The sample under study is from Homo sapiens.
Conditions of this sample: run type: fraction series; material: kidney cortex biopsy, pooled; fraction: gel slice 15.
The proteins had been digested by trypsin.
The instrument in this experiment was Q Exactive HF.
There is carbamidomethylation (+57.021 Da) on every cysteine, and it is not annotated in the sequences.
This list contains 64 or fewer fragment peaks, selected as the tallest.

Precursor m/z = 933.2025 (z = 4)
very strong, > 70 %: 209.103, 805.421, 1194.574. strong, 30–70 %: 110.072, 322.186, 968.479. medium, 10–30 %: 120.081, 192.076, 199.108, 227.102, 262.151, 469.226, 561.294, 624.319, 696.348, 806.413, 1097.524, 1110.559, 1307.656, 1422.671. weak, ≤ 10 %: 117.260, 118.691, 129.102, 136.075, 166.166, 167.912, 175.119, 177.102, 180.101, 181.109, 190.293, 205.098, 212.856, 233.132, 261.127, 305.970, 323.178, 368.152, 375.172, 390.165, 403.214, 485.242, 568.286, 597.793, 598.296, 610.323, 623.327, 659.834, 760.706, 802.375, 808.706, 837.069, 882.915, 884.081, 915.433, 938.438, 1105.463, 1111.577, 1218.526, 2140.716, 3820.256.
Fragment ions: 175.119 (y1 +R), 262.151 (y2 +S), 561.294 (y5 +GLE), 805.421 (y7 +PF), 403.214 (y7^2), 968.479 (y8 +Y), 1097.524 (y9 +E), 1194.574 (y10 +P), 597.793 (y10^2), 1307.656 (y11 +L), 1422.671 (y12 +D), 915.433 (y32^4), 209.103 (b2 +AH), 322.186 (b3 +L), 469.226 (b4 +M[Oxidation]), 568.286 (b5 +V), 696.348 (b6 +Q), 1110.559 (b10), 624.319 (b11^2 +H), 659.834 (b12^2 +A), 938.438 (b17^2), 181.109 (a2), 177.102 (int GF-28), 199.108 (int PE-28), 205.098 (int GF), 227.102 (int PE), 233.132 (int LM[Oxidation]-28), 261.127 (int LM[Oxidation]), 390.165 (int PEY), 623.327 (int PLGFHA), 110.072 (imm H), 120.081 (imm F), 136.075 (imm Y), 598.296 (y10^2+i)
Suggested sequence: AHLM[Oxidation]VQPLGFHAPDCGKEGFVDLPEYPFGLESR
Match confidence: 99%
Also possible: none
Molecular formula: C169H249N43O49S2; Theoretical neutral mass: 3728.7756 Da; Matched intensity: 82%; Bond coverage: 19 of 32; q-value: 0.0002; Protein's organism: Homo sapiens; Neutral mass: 3728.781 Da